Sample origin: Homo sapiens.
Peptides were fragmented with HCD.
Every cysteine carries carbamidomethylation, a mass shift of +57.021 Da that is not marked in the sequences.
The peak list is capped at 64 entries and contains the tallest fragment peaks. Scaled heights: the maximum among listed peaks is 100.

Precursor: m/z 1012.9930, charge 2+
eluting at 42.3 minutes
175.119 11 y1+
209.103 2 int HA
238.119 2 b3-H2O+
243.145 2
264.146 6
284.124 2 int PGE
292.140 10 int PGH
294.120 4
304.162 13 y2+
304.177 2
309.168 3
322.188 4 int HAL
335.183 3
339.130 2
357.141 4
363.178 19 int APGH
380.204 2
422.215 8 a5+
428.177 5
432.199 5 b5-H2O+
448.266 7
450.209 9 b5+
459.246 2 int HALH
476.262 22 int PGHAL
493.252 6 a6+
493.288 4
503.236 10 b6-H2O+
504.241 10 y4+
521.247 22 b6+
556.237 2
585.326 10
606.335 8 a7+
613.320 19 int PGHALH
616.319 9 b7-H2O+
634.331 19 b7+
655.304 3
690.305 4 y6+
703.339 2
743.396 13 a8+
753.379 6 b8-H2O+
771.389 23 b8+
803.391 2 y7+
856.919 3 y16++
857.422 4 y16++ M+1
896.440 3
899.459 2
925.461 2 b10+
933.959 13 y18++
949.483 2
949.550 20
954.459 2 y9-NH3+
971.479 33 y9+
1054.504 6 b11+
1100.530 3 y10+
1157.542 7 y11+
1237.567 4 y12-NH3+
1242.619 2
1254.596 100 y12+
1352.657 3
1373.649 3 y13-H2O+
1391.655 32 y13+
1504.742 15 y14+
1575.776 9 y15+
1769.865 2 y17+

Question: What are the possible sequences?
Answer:
#1 SAPGHALHPGEPALGEAEER, probability 99%

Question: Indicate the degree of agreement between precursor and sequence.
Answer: Calculated m/z: 1012.9929; error: +0.1 ppm.